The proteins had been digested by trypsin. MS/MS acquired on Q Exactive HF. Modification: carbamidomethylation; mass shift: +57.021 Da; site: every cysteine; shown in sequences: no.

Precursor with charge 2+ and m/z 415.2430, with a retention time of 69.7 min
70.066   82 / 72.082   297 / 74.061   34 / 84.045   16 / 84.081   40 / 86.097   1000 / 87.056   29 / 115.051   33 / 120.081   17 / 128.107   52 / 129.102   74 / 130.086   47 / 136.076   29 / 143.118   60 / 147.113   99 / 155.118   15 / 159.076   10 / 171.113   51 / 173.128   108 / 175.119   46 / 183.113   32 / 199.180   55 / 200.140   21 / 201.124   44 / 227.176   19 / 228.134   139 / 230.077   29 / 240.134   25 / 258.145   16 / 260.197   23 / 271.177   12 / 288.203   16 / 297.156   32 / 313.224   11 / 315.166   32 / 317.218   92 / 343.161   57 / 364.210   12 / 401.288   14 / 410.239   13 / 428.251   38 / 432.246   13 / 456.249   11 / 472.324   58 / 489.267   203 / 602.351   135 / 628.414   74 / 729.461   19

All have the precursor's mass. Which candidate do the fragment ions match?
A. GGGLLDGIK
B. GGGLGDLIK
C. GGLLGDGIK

GGLLGDGIK, labeled C.

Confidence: 0.99
Fragment annotation:
86.097,imm L/I
489.267,y(5)
228.134,b(3)
602.351,y(6)
147.113,y(1)
317.218,y(3)
129.102,y(1)-H2O
143.118,internal GL-CO
343.161,internal LGDG
199.180,internal LL-CO
171.113,internal GL
130.086,y(1)-NH3
84.081,imm K-NH3
115.051,b(2)
230.077,internal GDG
87.056,a(2)
260.197,y(2)
200.140,a(3)
227.176,internal LL
432.246,y(4)
Likely also present: VTGVAILR, charge 2, m/z 414.77; its peaks: y(1) 175.119, b(2) 201.124, b(3) 258.145, y(2) 288.203, y(3) 401.288, b(5) 428.251, y(4) 472.324, y(6) 628.414, y(7) 729.461